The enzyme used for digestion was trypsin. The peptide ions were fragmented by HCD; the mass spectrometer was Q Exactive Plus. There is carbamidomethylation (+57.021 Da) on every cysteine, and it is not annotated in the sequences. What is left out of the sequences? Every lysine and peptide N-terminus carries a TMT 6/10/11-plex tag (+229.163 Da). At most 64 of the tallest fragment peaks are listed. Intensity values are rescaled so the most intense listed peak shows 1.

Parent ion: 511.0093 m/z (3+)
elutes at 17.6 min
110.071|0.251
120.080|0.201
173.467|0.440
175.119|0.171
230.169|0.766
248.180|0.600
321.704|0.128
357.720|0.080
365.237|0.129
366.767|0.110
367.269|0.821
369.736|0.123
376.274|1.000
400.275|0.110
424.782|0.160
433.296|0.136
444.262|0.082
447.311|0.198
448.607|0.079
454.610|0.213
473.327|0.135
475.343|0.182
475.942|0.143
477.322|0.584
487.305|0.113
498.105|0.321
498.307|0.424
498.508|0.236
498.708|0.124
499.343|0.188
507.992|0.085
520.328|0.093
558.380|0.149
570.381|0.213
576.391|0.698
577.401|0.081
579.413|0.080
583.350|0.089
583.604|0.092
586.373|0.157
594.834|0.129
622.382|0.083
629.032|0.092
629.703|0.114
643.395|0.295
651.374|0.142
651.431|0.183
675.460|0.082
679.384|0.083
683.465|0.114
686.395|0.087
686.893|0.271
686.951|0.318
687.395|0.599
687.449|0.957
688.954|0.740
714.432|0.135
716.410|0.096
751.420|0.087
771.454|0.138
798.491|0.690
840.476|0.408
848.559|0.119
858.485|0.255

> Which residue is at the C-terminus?
It is lysine (K).

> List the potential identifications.
GLVAIN[Deamidated]KK
Probability correct: 99%

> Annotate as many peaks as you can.
tag ion 230.169 | y2 2+ 367.269 | y1 376.274 | b2 400.275 | y3 2+ 424.782 | b3 499.343 | b4 570.381 | int IN[Deamidated]K 586.373 | b5 683.465 | b6 798.491 | y3 848.559

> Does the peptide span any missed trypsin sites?
1, namely after K7.